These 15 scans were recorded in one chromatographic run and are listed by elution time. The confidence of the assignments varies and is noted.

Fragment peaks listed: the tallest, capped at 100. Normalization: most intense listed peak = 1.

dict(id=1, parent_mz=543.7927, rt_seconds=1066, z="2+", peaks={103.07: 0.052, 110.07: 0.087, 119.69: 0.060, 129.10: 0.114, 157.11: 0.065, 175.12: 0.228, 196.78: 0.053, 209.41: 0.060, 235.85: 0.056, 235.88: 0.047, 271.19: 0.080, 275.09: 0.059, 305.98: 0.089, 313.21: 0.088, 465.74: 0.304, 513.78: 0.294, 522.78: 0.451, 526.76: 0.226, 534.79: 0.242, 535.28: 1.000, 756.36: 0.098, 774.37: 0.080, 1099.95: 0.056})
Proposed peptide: RREEVNQR (90%)
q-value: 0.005
Peak identities:
157.11: y1-H2O
175.12: y1
313.21: b2
465.74: y7²⁺
534.79: parent-H2O²⁺
535.28: parent-NH3²⁺
756.36: y6-H2O
774.37: y6

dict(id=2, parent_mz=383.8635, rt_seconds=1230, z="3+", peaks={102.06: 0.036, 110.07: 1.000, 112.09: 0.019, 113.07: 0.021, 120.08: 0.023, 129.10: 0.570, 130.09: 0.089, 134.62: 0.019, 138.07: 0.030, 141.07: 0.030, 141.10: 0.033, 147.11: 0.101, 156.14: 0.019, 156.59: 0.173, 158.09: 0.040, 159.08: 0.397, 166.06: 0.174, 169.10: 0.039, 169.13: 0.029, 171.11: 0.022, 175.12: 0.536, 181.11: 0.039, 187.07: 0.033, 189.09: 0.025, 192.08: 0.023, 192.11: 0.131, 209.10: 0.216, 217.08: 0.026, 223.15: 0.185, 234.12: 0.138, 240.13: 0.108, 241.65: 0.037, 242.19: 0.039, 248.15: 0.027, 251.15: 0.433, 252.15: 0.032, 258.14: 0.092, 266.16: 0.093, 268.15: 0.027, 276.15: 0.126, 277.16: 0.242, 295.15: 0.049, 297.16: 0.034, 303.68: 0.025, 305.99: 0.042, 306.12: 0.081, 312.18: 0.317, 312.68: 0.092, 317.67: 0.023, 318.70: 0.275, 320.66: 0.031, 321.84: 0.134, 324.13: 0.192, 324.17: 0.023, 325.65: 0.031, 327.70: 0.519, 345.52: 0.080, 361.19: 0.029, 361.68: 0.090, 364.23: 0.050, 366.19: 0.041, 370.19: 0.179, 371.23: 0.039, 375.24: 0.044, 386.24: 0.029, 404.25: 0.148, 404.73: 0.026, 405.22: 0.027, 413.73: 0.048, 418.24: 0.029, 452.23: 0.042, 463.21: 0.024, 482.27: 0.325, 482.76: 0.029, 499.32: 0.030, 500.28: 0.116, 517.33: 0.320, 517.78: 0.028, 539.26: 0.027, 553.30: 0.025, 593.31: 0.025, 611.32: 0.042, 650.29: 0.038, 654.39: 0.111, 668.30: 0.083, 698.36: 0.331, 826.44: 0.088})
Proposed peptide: DAHKSEVAHR (99%)
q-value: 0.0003
Peak identities:
102.06: imm. E
110.07: imm. H
112.09: imm. R-NH3
156.59: y2²⁺
158.09: y1-NH3
159.08: a2
171.11: int. VA
175.12: y1
181.11: int. AH-CO
187.07: b2
189.09: int. SE-CO
192.11: y3²⁺
209.10: int. AH
217.08: int. SE
241.65: y4²⁺
266.16: int. HK
276.15: y7³⁺
295.15: y2-NH3
297.16: y5-H2O²⁺
306.12: b3-H2O
312.18: y2
321.84: y8³⁺
324.13: b3
325.65: b6-H2O²⁺
345.52: y9³⁺
366.19: y3-NH3
404.73: y7-H2O²⁺
405.22: y7-NH3²⁺
413.73: y7²⁺
452.23: b4
517.78: y9²⁺
539.26: b5
593.31: y5-H2O
611.32: y5
650.29: b6-H2O
668.30: b6
698.36: y6
826.44: y7

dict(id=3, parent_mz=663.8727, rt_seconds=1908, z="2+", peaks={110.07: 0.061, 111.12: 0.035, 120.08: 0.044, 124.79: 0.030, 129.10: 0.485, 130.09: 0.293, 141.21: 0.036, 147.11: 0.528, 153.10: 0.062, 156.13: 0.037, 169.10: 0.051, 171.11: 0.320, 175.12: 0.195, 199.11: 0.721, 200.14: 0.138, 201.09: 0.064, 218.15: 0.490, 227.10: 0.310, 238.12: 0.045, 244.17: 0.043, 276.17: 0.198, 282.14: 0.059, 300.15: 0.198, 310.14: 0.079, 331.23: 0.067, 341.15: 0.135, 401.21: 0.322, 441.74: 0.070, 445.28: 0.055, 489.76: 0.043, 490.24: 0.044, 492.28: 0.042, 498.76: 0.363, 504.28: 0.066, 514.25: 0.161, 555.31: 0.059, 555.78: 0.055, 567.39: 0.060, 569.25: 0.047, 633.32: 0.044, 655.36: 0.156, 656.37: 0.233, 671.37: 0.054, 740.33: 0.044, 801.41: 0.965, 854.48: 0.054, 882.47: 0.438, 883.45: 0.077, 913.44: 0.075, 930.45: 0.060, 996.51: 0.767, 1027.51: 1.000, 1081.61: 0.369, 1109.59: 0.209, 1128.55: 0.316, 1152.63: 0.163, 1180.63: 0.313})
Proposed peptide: VGIRETPENLAK (90%)
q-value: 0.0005
Peak identities:
129.10: a2
130.09: y1-NH3
147.11: y1
171.11: int. GI
200.14: y2-H2O
218.15: y2
227.10: int. PE
331.23: y3
341.15: int. PEN
441.74: b8²⁺
445.28: y4
489.76: b9-H2O²⁺
490.24: b9-NH3²⁺
498.76: b9²⁺
555.31: b10²⁺
655.36: parent-NH3²⁺
656.37: b6
671.37: y6
854.48: a8
882.47: b8
883.45: y8-H2O
996.51: b9
1109.59: b10
1152.63: y10-H2O
1180.63: b11
Likely interfering peptide: TPTPEPAEVETR, 2+, precursor 663.83. Ions: y1 175.12, b2 199.11, y2 276.17, b3 300.15, y4 504.28, y5 633.32, y7 801.41, y8 930.45, y9 1027.51, y10 1128.55

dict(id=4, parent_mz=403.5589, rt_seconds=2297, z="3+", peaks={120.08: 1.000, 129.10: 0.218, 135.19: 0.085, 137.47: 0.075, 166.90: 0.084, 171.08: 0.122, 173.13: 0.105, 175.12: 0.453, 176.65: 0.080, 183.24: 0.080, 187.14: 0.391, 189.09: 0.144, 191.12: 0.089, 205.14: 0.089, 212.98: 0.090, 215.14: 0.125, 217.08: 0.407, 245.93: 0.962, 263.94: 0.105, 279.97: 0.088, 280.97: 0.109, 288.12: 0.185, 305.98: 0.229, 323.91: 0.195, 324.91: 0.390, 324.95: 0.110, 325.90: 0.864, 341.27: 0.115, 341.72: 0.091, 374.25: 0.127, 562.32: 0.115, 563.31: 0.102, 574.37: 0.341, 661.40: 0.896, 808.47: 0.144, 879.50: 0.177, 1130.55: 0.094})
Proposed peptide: ITDAFSSLAKR (99%)
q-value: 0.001
Peak identities:
120.08: imm. F
175.12: y1
187.14: a2
189.09: int. TD-CO
215.14: b2
217.08: int. TD
288.12: int. TDA
374.25: y3
574.37: y5
661.40: y6
808.47: y7
879.50: y8

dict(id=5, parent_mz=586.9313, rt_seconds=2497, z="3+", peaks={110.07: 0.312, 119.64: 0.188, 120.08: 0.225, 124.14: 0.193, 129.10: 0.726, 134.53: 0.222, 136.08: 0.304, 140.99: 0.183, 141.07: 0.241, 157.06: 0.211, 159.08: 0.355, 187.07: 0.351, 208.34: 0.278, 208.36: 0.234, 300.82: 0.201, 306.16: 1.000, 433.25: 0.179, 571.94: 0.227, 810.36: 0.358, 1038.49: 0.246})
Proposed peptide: GENSYGLDITC[Carbamidomethyl]KDMR (90%)
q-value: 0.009
Peak identities:
136.08: imm. Y
159.08: a2
187.07: b2
306.16: y2
810.36: y6
1038.49: y8

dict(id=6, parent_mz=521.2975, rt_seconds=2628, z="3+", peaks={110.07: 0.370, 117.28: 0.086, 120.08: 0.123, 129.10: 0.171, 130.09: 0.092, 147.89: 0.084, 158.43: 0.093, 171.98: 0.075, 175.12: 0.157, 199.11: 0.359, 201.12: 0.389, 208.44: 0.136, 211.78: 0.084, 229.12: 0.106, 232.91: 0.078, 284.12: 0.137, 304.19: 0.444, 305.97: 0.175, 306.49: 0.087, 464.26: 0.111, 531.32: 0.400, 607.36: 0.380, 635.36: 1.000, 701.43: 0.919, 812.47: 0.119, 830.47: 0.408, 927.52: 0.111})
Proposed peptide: LDRLHPEGLGLSVR (90%)
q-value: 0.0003
Peak identities:
110.07: imm. H
175.12: y1
201.12: a2
229.12: b2
284.12: int. PEG
464.26: y9²⁺
531.32: y5
607.36: a5
635.36: b5
701.43: y7
812.47: y8-H2O
830.47: y8
927.52: y9

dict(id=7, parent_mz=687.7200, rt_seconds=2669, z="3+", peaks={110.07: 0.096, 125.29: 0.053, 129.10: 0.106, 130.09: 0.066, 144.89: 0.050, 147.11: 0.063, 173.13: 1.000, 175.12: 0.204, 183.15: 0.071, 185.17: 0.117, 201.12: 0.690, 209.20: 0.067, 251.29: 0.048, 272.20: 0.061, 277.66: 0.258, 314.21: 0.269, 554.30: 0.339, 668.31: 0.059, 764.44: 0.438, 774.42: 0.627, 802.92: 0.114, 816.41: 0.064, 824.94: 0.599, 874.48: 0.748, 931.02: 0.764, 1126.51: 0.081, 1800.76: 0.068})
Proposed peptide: TVIVTPSQRDTVPLPPGGAR (90%)
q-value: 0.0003
Peak identities:
173.13: a2
175.12: y1
201.12: b2
277.66: y6²⁺
314.21: b3
554.30: y6
764.44: y8
774.42: y15²⁺
824.94: y16²⁺
874.48: y17²⁺
931.02: y18²⁺

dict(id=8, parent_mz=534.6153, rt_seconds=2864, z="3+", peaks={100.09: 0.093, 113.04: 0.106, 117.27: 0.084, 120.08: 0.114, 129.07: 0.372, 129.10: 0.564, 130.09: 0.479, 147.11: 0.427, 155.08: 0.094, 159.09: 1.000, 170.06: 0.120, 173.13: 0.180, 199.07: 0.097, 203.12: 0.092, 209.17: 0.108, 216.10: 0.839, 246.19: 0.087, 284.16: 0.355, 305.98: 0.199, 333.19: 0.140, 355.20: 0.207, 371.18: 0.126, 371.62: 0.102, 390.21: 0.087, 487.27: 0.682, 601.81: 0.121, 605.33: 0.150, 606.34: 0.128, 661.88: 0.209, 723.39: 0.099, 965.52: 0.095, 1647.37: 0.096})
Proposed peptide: TNLAM[Oxidation]MRPALPGWK (45%); TNLAMM[Oxidation]RPALPGWK (40%)
The peaks do not settle the modification site.
Peak identities under the best match:
129.10: y1-H2O
130.09: y1-NH3
147.11: y1
155.08: int. PG
159.09: imm. W
199.07: b2-NH3
216.10: b2
333.19: y2
390.21: y3
487.27: y4
601.81: y10²⁺

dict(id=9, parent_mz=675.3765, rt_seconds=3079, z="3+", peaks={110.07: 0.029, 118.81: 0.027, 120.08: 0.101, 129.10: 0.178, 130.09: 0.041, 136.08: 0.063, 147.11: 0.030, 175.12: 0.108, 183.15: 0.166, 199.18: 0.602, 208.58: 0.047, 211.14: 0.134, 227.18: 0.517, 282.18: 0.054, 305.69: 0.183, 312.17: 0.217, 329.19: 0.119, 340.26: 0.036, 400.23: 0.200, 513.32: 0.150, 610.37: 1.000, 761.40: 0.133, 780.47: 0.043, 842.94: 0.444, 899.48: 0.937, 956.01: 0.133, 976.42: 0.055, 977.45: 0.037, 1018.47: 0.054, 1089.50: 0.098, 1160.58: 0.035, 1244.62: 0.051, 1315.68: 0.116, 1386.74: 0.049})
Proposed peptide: ILIYNRPNMEAVPLAPGR (99%)
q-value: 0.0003
Peak identities:
136.08: imm. Y
175.12: y1
183.15: int. PL-CO
199.18: a2
211.14: int. PL
227.18: b2
282.18: int. PLA
305.69: y6²⁺
312.17: y3-NH3
329.19: y3
340.26: b3
400.23: y4
513.32: y5
610.37: y6
761.40: y14²⁺
780.47: y8
842.94: y15²⁺
899.48: y16²⁺
956.01: y17²⁺
1315.68: b11

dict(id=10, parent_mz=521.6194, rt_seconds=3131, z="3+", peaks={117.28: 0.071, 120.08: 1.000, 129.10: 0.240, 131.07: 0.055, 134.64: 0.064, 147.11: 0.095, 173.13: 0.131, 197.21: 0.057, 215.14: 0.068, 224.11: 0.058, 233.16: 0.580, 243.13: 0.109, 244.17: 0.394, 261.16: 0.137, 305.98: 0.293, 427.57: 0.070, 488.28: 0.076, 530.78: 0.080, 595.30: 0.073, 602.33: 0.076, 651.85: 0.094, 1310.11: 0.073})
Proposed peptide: FLLEAC[Carbamidomethyl]KVNPFPK (99%)
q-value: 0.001
Peak identities:
120.08: imm. F
129.10: y1-H2O
147.11: y1
215.14: int. LE-CO
233.16: a2
243.13: int. LE
244.17: y2
261.16: b2
488.28: y4
530.78: y9²⁺
595.30: y10²⁺
602.33: y5
651.85: y11²⁺

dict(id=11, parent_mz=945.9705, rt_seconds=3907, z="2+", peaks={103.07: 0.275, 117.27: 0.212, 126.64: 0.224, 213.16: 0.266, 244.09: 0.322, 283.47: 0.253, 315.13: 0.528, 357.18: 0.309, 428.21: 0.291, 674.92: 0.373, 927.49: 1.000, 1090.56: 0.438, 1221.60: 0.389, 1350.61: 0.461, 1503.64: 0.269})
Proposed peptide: IAQDLEMYGVNYFSIK (90%)
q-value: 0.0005
Peak identities:
244.09: int. QD
357.18: int. QDL
428.21: b4
927.49: y8
1090.56: y9
1221.60: y10
1350.61: y11

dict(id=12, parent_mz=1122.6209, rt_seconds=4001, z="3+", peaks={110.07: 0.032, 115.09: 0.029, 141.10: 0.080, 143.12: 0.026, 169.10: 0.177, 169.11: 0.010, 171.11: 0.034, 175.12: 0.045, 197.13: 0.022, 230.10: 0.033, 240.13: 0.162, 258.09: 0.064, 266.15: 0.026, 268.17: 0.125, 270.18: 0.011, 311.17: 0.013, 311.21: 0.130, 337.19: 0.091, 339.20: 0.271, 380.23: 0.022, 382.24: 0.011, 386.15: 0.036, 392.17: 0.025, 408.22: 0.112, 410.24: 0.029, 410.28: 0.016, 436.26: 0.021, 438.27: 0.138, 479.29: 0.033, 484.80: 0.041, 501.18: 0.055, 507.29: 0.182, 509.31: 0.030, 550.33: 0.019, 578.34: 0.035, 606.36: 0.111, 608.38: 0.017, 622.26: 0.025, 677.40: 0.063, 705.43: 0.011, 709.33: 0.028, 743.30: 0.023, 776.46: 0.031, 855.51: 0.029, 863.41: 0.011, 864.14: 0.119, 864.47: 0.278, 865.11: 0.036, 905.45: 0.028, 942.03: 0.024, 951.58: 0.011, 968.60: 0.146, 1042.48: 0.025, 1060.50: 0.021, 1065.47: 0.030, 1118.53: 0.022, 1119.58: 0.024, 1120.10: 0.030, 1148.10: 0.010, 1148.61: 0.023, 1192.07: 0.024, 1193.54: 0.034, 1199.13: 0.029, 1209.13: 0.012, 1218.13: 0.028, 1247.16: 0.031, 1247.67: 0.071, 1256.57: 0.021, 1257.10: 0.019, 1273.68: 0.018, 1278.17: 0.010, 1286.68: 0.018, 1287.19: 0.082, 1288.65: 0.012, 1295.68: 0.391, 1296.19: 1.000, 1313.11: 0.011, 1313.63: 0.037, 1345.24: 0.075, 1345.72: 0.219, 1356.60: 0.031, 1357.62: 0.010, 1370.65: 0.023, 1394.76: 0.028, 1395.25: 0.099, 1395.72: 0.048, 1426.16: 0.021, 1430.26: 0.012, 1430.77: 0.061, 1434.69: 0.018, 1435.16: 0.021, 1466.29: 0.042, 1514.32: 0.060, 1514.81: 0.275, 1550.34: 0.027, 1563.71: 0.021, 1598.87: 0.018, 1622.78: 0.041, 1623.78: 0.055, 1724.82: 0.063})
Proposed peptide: VAPAPAAVVPPTGPGMAPVPTGVFTDIPISNIRR (90%)
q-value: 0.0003
Peak identities:
143.12: a2
171.11: b2
175.12: y1
240.13: int. APA
266.15: int. PAP
268.17: b3
270.18: int. AVV
311.17: int. APAA
311.21: a4
337.19: int. APAP
339.20: b4
408.22: int. PAPAA
436.26: b5
438.27: int. PAAVV
484.80: y8²⁺
507.29: b6
677.40: b8
776.46: b9
855.51: y7
951.58: y8-NH3
968.60: y8
1148.10: y22²⁺
1247.16: y24²⁺
1247.67: y24²⁺ M+1
1286.68: y25-H2O²⁺
1287.19: y25-NH3²⁺
1295.68: y25²⁺
1296.19: y25²⁺ M+1
1345.24: y26²⁺
1394.76: y27²⁺
1395.72: b16-H2O
1430.26: y28²⁺
1514.32: y30²⁺

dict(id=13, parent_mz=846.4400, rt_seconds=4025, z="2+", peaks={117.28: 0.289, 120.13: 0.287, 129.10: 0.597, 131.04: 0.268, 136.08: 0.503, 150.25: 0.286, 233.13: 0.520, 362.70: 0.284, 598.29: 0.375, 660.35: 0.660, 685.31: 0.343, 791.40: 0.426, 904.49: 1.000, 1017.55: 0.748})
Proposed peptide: M[Oxidation]LPM[Oxidation]GLIIMPGMISR (90%)
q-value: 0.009
Peak identities:
233.13: a2
660.35: y6
791.40: y7
904.49: y8
1017.55: y9

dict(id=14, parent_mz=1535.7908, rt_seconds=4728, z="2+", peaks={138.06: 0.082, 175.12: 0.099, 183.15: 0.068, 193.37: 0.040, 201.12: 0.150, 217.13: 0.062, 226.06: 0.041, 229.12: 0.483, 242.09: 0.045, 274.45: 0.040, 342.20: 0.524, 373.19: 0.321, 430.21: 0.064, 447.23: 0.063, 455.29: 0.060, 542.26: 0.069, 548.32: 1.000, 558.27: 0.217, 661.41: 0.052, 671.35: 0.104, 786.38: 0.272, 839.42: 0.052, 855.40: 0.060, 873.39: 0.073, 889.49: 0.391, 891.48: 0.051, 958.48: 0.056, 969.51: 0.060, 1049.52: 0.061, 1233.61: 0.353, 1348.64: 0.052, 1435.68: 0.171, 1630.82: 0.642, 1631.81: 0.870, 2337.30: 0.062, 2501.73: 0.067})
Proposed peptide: DILLPFQGQLDSIPVSNPSC[Carbamidomethyl]PMIPLYR (90%)
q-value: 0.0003
Peak identities:
175.12: y1
201.12: a2
229.12: b2
342.20: b3
373.19: int. PFQ
430.21: int. PFQG
455.29: b4
548.32: y4
558.27: int. PFQGQ
661.41: y5
671.35: int. PFQGQL
889.49: y7
1049.52: y8
1233.61: y10
1630.82: y14
1631.81: y14 M+1

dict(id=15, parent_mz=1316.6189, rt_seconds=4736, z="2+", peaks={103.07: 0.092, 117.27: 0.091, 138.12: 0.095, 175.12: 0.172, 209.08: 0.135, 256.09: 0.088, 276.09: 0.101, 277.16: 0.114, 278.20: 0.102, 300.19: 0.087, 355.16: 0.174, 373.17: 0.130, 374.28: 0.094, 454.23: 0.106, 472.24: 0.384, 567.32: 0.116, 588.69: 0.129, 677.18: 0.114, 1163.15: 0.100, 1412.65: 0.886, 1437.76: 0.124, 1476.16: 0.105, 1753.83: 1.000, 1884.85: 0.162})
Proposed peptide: GDTVVIYMPMIPQAMYTMLAC[Carbamidomethyl]AR (90%)
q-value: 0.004
Peak identities:
175.12: y1
256.09: b3-H2O
277.16: int. IY
300.19: int. TVV
355.16: b4-H2O
373.17: b4
454.23: b5-H2O
472.24: b5
567.32: b6-H2O
1412.65: y12
1753.83: y15
1884.85: y16

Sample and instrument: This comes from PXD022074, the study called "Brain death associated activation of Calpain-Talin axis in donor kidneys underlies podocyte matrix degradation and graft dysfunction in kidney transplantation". Taxonomy: Homo sapiens. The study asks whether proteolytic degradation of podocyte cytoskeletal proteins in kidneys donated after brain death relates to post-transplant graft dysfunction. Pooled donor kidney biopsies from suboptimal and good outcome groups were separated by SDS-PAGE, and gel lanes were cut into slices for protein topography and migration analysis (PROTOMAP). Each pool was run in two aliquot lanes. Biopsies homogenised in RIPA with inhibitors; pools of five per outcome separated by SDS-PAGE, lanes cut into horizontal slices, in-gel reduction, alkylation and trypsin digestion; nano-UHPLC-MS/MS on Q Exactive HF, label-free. Conditions of this sample: run type: fraction series; material: kidney cortex biopsy, pooled; fraction: gel slice 11. The proteins had been digested by trypsin. The experiment used Q Exactive HF as its mass spectrometer.